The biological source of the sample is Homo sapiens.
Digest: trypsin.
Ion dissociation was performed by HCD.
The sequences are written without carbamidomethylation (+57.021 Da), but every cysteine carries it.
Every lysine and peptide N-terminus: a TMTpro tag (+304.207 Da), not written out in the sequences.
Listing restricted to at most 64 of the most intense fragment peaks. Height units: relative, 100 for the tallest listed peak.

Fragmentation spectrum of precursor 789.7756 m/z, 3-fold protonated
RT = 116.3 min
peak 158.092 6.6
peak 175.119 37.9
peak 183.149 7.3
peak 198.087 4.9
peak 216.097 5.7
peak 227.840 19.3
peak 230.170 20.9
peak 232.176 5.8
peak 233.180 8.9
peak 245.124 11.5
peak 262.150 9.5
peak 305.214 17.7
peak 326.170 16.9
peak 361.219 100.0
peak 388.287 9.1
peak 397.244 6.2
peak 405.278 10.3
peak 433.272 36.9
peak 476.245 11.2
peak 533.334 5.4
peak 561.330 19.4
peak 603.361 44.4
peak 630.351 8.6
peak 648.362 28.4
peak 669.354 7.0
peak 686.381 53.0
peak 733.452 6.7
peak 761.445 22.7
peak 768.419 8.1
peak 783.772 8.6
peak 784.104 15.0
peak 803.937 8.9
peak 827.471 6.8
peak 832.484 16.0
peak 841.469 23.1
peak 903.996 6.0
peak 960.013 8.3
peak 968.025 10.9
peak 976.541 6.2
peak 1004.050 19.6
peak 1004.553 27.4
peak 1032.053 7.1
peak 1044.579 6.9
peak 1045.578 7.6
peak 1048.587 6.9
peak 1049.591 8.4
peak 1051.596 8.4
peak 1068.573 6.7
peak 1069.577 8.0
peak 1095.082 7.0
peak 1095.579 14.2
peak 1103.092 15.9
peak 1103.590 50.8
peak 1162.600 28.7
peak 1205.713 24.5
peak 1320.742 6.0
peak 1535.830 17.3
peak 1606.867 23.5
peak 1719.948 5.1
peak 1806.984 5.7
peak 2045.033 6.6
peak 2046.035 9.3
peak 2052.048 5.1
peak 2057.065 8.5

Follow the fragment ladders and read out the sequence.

The neutral mass of the precursor (m/z 789.7756, 3+) is 2366.305 Da.

Starting from water plus a proton (19.018), the y series reads from the C-terminus:
y1 175.119: +156.101 = R
y2 262.150: +87.031 = S
y3 361.219: +99.069 = V
y4 476.245: +115.026 = D
y6 686.381: +210.136 = a gap consistent with L/I + P
y8 1205.713: +519.332 = a gap consistent with K(+304.21) + S
y9 1320.742: +115.029 = D
y 1535.830: +215.088 = a gap consistent with N + T, or Q + S
y 1606.867: +71.037 = A
y 1719.948: +113.081 = L/I
y 1806.984: +87.036 = S
The whole peptide (MH+) lies 560.33 above the last y ion, matching perhaps Q + Q, after taking off the terminal +304.21

b-ion ladder, read starting at the N-terminus, from a single proton (1.007):
b1 433.272: +432.265 = Q with the terminal +304.21
b2 561.330: +128.058 = Q
b3 648.362: +87.032 = S
b4 761.445: +113.083 = L/I
b5 832.484: +71.039 = A
b7 976.541: +144.057 = a gap consistent with G + S
b9 1162.600: +186.059 = a gap consistent with A + D, or E + G

The complement of y 1320.742 lies 71.04 from b 976.541: A

The steps fix QQSLA[gap 144.057]AD[gap 519.332][gap 210.136]DVSR, where a mass stands for residues that they leave open. Leu and Ile weigh the same, so both are written L.

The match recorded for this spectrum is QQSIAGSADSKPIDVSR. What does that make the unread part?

The gap of 144.057 is GS, calculated 144.053.
The gap of 519.332 is SK(tmtpro), calculated 519.334.
The gap of 210.136 is PI, calculated 210.137.
The whole peptide comes to 2366.305 Da, against 2366.305 measured.

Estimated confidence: 99%
Marked peaks:
361.219,y3
686.381,y6
603.361,y8^2
175.119,y1
433.272,b1
1162.600,b9
648.362,b3
1004.553,b14^2+i
1205.713,y8
1606.867,y13
841.469,b11^2
761.445,b4
1004.050,b14^2
561.330,b2
305.214,whole tag
1535.830,y12
326.170,internal-PID
832.484,b5
784.104,precursor-NH3^3
245.124,y2-NH3
476.245,y4
968.025,y16^2
405.278,a1
262.150,y2
803.937,y13^2
630.351,b3-H2O
783.772,precursor-H2O^3
768.419,y12^2
669.354,y6-NH3
1044.579,b15-H2O^2
733.452,a4
158.092,y1-NH3
976.541,b7
1320.742,y9
903.996,y15^2
1806.984,y15
216.097,internal-QS
533.334,a2
1719.948,y14
198.087,internal-QS-H2O